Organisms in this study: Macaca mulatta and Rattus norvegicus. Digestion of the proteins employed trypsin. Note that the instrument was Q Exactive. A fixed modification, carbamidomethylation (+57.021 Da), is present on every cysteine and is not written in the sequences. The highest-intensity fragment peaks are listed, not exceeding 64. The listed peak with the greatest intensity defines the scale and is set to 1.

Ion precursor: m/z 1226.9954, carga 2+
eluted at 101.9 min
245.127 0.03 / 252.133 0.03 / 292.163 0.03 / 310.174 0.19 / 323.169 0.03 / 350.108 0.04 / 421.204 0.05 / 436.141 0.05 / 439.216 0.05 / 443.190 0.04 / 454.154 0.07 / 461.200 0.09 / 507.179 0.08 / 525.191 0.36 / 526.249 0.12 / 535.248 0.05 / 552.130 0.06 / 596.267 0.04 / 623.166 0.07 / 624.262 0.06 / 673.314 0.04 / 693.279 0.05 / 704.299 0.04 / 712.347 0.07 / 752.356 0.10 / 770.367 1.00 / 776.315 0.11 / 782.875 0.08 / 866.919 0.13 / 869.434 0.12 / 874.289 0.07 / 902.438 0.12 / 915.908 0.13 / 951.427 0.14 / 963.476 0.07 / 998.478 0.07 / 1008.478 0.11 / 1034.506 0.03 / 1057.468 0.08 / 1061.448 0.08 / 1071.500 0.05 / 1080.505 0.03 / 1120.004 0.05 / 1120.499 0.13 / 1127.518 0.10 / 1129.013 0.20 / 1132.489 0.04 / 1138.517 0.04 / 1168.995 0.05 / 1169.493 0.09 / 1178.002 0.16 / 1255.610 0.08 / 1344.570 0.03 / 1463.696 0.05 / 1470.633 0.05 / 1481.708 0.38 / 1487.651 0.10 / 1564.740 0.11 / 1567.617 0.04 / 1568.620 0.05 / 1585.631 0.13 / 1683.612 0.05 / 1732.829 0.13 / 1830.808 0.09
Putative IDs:
#1 DGS(ph)PDAPAT(ph)PEKEEVPFSEYK (99%)
Elemental formula: C101H151N23O44P2; Monoisotopic mass: 2451.9760 Da; Bond coverage: 13 of 20; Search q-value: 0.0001; Order not shown by the fragments: D1-S3, P4-D5, P7-T9, P10-E11, Y20-K21
Fragment ions: 310.174 y2, 439.216 y3, 526.249 y4, 673.314 y5, 770.367 y6, 869.434 y7, 998.478 y8, 1127.518 y9, 1255.610 y10, 1481.708 y12, 1830.808 y15, 915.908 y15^2, 951.427 y16^2, 1057.468 y18^2, 552.130 b5, 623.166 b6, 1683.612 b15, 292.163 y2-H2O, 421.204 y3-H2O, 752.356 y6-H2O, 1463.696 y12-H2O, 1564.740 y13-H3PO4, 782.875 y13-H3PO4^2, 1732.829 y15-H3PO4, 866.919 y15-H3PO4^2, 902.438 y16-H3PO4^2, 1008.478 y18-H3PO4^2, 454.154 b5-H3PO4, 525.191 b6-H3PO4, 693.279 b8-H3PO4, 874.289 b9-H3PO4, 1585.631 b15-H3PO4, 1178.002 p-H3PO4^2, 245.127 internal PF, 350.108 internal PAT(ph), 461.200 internal PFSE, 624.262 internal PFSEY, 704.299 internal PAT(ph)PEK, 712.347 internal PEKEEV